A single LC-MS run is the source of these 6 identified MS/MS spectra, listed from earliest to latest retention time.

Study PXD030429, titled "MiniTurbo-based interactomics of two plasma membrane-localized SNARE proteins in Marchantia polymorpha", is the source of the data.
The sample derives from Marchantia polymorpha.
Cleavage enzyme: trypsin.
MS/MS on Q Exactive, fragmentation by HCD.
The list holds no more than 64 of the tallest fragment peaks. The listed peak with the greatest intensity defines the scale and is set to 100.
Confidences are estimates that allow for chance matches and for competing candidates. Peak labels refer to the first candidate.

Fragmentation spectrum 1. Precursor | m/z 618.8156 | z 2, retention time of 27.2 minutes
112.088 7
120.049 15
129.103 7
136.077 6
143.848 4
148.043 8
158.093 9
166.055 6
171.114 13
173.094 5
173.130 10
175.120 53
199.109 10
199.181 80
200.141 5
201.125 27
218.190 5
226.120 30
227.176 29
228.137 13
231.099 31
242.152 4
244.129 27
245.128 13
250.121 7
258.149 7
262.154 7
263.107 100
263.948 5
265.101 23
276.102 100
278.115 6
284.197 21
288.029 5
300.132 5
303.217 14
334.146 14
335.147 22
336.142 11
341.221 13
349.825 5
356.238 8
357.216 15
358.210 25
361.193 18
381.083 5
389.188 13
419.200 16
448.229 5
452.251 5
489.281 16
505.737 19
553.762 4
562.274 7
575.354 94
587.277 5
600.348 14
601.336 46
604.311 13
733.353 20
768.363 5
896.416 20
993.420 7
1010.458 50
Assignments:
* 199.181 = a2+
* 175.120 = y1+
* 1010.458 = y8+
* 227.176 = b2+
* 733.353 = y6+
* 896.416 = y7+
* 505.737 = y8++
* 489.281 = y4+
* 303.217 = y2+
* 604.311 = y5+
* 341.221 = b3+
* 158.093 = y1-NH3+
* 993.420 = y8-NH3+
* 562.274 = y9++
* 112.088 = imm R-NH3
* 136.077 = imm Y
* 587.277 = y5-NH3+
* 553.762 = y9-NH3++
Call: LINYEDGEKR
Estimated probability: 99%
Calculated mass: 1235.6146 Da | Bond coverage: 8 of 9 | Precursor neutral mass: 1235.617 Da | Termini: one end was not made by the enzyme

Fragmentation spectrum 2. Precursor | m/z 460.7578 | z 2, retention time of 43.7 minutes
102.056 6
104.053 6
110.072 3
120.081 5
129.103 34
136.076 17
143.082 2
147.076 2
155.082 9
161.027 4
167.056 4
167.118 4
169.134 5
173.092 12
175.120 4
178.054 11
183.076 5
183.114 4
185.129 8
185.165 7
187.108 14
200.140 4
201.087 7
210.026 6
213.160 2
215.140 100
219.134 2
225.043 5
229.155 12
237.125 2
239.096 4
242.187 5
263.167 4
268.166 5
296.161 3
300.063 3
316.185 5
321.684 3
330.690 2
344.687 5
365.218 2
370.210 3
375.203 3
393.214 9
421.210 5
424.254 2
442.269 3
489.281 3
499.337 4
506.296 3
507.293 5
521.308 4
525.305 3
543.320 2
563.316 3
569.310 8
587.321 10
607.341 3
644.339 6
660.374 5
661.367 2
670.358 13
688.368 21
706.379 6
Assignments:
* 215.140 = y2+
* 688.368 = b6-H2O+
* 136.076 = imm Y
* 173.092 = a2+
* 587.321 = b5-H2O+
* 393.214 = b7-H2O++
* 185.129 = internal AI
* 201.087 = b2+
* 102.056 = a1+
* 706.379 = b6+
* 344.687 = b6-H2O++
* 316.185 = y3+
* 183.076 = b2-H2O+
* 242.187 = internal IK
* 607.341 = y5+
* 506.296 = internal IKYT
* 296.161 = b3-H2O+
* 442.269 = b4+
* 424.254 = b4-H2O+
Call: EAIKYTPV
Estimated probability: 98%
Calculated mass: 919.5015 Da | Bond coverage: 5 of 7 | Precursor neutral mass: 919.501 Da | Termini: one end was not made by the enzyme

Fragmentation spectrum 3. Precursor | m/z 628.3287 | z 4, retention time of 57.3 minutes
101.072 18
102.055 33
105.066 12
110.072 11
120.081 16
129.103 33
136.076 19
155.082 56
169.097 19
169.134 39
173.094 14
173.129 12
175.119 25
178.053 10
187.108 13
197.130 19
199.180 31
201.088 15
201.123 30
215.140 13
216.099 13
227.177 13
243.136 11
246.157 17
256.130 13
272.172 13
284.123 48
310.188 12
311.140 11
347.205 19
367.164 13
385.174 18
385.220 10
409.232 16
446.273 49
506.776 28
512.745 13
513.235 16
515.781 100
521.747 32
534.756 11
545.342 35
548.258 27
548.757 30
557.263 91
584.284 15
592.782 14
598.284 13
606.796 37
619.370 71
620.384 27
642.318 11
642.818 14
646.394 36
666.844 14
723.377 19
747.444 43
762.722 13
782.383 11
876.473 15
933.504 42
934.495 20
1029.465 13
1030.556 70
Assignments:
* 515.781 = y10++
* 557.263 = b10++
* 1030.556 = y10+
* 155.082 = internal PG
* 446.273 = y4+
* 284.123 = internal PGE
* 747.444 = y7+
* 933.504 = y9+
* 169.134 = internal PV-CO
* 606.796 = b11++
* 646.394 = y6+
* 545.342 = y5+
* 102.055 = imm E
* 521.747 = b9++
* 548.757 = b10-H2O++ isotope
* 201.123 = internal TV
* 506.776 = y10-H2O++
* 548.258 = b10-H2O++
* 175.119 = y1+
* 934.495 = y19++
* 347.205 = y3+
* 197.130 = internal PV
* 169.097 = internal AP
* 385.174 = internal PGET
* 101.072 = a1+
* 246.157 = y2+
* 513.235 = b9-NH3++
* 876.473 = y8+
* 201.088 = internal EA
* 173.094 = internal TA
* 598.284 = b11-NH3++
* 512.745 = b9-H2O++
* 173.129 = internal TV-CO
* 642.318 = b5+
* 385.220 = internal QQK
Call: QQQKEAEEAAVAPVPGETTVVTAR via the M+1 peak
Estimated probability: 99%
Calculated mass: 2508.2820 Da | Bond coverage: 14 of 23 | Precursor neutral mass: 2509.286 Da (M+1 peak)

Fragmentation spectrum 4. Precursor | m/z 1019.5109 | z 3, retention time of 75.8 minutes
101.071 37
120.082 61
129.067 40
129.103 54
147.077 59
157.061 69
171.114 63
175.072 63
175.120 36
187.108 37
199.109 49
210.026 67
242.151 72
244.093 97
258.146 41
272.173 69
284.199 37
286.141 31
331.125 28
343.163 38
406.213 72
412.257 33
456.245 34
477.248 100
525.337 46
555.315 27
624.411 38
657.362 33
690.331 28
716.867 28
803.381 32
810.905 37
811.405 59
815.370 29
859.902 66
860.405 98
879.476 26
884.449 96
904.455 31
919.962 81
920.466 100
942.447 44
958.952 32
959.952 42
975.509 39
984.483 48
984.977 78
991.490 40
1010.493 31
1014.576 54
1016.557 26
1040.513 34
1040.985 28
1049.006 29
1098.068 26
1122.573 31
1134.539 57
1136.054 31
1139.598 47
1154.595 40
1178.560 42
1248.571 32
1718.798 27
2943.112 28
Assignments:
* 477.248 = y4+
* 860.405 = y16++ isotope
* 406.213 = y3+
* 859.902 = y16++
* 171.114 = b2+
* 129.103 = y1-H2O+
* 1139.598 = b11+
* 525.337 = b5+
* 258.146 = y2-NH3+
* 991.490 = y9+
* 624.411 = b6+
* 343.163 = internal PTSG
* 101.071 = imm Q
* 284.199 = b3+
* 456.245 = internal QLVD
* 412.257 = b4+
* 1248.571 = y11+
* 958.952 = y18++
* 286.141 = internal PTS
* 904.455 = y8+
* 1122.573 = b11-NH3+
* 331.125 = internal SQD
* 1718.798 = y16+
Call: AVIQLVDNGQTPTPTSGQEQSQDALAMQK via the M+1 peak
Estimated probability: 85%
Calculated mass: 3054.4928 Da | Bond coverage: 12 of 28 | Precursor neutral mass: 3055.511 Da (M+1 peak)

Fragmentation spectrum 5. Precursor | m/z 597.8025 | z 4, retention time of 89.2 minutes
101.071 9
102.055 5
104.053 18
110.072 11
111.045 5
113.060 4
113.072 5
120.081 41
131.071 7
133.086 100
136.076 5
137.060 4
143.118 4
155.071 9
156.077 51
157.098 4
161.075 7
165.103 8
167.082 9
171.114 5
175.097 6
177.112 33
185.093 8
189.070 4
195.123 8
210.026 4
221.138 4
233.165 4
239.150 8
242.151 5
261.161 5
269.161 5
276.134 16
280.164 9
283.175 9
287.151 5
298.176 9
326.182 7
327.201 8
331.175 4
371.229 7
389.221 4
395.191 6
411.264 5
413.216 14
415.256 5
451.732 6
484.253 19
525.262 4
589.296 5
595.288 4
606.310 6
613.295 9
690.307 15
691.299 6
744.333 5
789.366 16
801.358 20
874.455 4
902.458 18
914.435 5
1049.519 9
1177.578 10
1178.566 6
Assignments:
* 156.077 = y1+
* 120.081 = imm F
* 801.358 = y8+
* 484.253 = y5+
* 104.053 = imm M
* 902.458 = b7+
* 789.366 = b6+
* 276.134 = internal FQ
* 690.307 = b5+
* 413.216 = y4+
* 110.072 = imm H
* 1177.578 = b9+
* 613.295 = y6+
* 280.164 = internal PSL-H2O
* 101.071 = imm Q
* 167.082 = internal PS-H2O
* 1049.519 = b8+
* 298.176 = internal PSL
* 185.093 = internal PS
* 326.182 = y3+
* 371.229 = internal SLIG
* 161.075 = internal GM-CO
* 451.732 = b7++
* 606.310 = y12++
* 395.191 = b6++
* 589.296 = b9++
* 287.151 = b2-NH3+
* 744.333 = y7+
* 171.114 = internal IG
* 102.055 = imm E
* 261.161 = internal LF
* 914.435 = y9+
* 269.161 = y2+
* 525.262 = b8++
* 595.288 = y6-H2O+
* 143.118 = internal IG-CO
* 233.165 = internal LF-CO
* 157.098 = internal PS-CO
* 189.070 = internal GM
* 389.221 = internal LFQ
Call: FRC(cam)PEVLFQPSLIGMEASGIH
Estimated probability: 99%
Calculated mass: 2387.1766 Da | Bond coverage: 14 of 20 | Precursor neutral mass: 2387.181 Da | Termini: one end was not made by the enzyme

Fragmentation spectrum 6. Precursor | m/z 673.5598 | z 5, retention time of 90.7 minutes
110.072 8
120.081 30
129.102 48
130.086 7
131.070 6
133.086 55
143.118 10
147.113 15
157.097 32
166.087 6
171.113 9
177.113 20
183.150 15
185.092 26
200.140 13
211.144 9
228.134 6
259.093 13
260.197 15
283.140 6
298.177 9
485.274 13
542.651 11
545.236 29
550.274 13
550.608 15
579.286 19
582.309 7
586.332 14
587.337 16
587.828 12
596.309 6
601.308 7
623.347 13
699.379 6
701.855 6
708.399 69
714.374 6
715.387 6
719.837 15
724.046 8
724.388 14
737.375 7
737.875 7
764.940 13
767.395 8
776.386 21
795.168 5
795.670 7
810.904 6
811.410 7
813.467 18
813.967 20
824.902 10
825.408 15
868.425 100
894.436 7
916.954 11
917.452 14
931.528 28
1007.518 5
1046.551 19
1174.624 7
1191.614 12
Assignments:
* 868.425 = b17++
* 708.399 = y13++
* 129.102 = y1-H2O+
* 157.097 = a2+
* 120.081 = imm F
* 545.236 = internal PGGAFD
* 931.528 = y8+
* 185.092 = b2+
* 813.967 = y15++ isotope
* 579.286 = b17+++
* 1046.551 = y9+
* 813.467 = y15++
* 147.113 = y1+
* 183.150 = internal PL-CO
* 260.197 = y2+
* 917.452 = b18++ isotope
* 200.140 = internal AK
* 764.940 = y14++
* 623.347 = y11++
* 1191.614 = b11+
* 587.828 = y10++
* 916.954 = b18++
* 542.651 = y15+++
* 143.118 = internal LG-CO
* 211.144 = internal PL
* 298.177 = b3+
* 171.113 = internal LG
* 110.072 = imm H
* 737.875 = b15++ isotope
* 130.086 = y1-NH3+
* 811.410 = b16++ isotope
* 737.375 = b15++
* 596.309 = b11++
* 810.904 = b16++
* 283.140 = internal PGGA
* 701.855 = b14++
Call: SPLGSDLDRLHPGGAFDPLGLAKDPDQFALLK via the M+3 peak
Estimated probability: 90%
Calculated mass: 3359.7514 Da | Bond coverage: 15 of 31 | Precursor neutral mass: 3362.763 Da (M+3 peak)